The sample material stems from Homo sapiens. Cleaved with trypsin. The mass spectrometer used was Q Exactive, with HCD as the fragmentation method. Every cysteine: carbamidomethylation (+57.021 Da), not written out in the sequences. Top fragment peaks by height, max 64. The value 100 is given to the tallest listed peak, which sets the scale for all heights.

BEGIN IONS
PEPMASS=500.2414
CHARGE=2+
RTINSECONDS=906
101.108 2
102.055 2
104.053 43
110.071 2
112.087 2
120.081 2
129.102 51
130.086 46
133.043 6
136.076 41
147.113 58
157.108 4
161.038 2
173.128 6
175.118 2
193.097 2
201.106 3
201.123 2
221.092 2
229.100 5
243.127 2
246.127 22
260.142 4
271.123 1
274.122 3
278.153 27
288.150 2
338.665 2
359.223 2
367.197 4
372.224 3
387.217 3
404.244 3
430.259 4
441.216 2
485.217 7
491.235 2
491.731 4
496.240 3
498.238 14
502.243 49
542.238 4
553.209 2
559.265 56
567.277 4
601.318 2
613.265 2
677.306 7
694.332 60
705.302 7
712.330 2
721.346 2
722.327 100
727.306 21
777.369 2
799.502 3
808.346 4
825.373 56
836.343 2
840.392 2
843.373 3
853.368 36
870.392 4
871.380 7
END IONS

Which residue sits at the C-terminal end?
K = lysine.

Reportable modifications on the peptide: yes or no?
No, nothing to report.

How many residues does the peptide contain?
It contains 8 residues.

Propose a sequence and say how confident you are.
RMVDGYMK
Reliability: 0.99

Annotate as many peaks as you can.
101.108 = imm(K), 104.053 = imm(M), 112.087 = imm(R-NH3), 129.102 = y1-H2O, 130.086 = y1-NH3, 136.076 = imm(Y), 147.113 = y1, 193.097 = internal-GY-CO, 221.092 = internal-GY, 260.142 = y2-H2O, 271.123 = b2-NH3, 278.153 = y2, 288.150 = b2, 359.223 = a3, 387.217 = b3, 441.216 = y3, 485.217 = b4-NH3, 491.235 = prec-H2O++, 491.731 = prec-NH3++, 498.238 = y4, 502.243 = b4, 542.238 = b5-NH3, 559.265 = b5, 613.265 = y5, 694.332 = a6, 705.302 = b6-NH3, 712.330 = y6, 722.327 = b6, 825.373 = a7, 836.343 = b7-NH3, 843.373 = y7, 853.368 = b7
Probable co-eluting peptide: CICAEGYK (2+), giving 274.122 = b2, 367.197 = y3, 496.240 = y4, 567.277 = y5, 727.306 = y6, 840.392 = y7